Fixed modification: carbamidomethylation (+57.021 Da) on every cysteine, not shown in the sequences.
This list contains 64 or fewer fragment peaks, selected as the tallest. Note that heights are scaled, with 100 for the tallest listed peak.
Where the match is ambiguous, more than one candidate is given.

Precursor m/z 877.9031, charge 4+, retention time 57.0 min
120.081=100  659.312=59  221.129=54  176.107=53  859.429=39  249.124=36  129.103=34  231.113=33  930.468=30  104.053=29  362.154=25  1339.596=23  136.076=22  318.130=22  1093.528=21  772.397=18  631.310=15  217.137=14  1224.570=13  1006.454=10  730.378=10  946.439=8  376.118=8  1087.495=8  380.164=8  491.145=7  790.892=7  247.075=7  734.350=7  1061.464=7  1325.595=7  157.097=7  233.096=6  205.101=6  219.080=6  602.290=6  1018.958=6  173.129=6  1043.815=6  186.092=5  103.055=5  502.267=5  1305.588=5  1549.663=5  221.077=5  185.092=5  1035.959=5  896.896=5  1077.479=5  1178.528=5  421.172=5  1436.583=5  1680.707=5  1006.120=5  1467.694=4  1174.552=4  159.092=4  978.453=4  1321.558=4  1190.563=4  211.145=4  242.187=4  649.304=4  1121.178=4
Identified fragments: 104.053 (M immonium); 120.081 (F immonium); 136.076 (Y immonium); 157.097 (internal PS-CO); 185.092 (internal PS); 205.101 (internal TM-CO); 219.080 (internal DM-CO); 221.077 (y2); 221.129 (a2); 231.113 (b2-H2O); 233.096 (internal TM); 242.187 (internal LK); 247.075 (internal DM); 249.124 (b2); 318.130 (y3); 362.154 (b3-H2O); 376.118 (internal DME); 380.164 (b3); 491.145 (internal DMED); 602.290 (y5); 659.312 (y6); 734.350 (y13 2+); 772.397 (y7); 790.892 (y14 2+); 859.429 (y8); 930.468 (y9); 978.453 (y17 2+); 1006.120 (y26 3+); 1006.454 (y26 3+ iso1); 1035.959 (y18 2+); 1043.815 (y27 3+); 1087.495 (y28 3+); 1093.528 (y10); 1121.178 (y29 3+); 1178.528 (b10); 1224.570 (y11); 1325.595 (b11); 1339.596 (y12); 1467.694 (y13)
Candidate: FTMIDQNRDGFIDMEDLKDMYASLGRQPSD (very high)
Modified residues: none; Calculated mass: 3507.5745 Da; Matched intensity: 75%; Backbone bonds with an ion: 20 of 29; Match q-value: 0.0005; Observed mass: 3507.583 Da; Termini: one end was not made by the enzyme

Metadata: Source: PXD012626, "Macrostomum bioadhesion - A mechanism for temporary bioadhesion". The sample material stems from Macrostomum lignano. Conditions of this sample: strain: DV1; material: tail tissue; extract: deglycosylated. Enzymatic digestion was performed using Lys-N. Acquisition details: instrument Q Exactive, fragmentation HCD.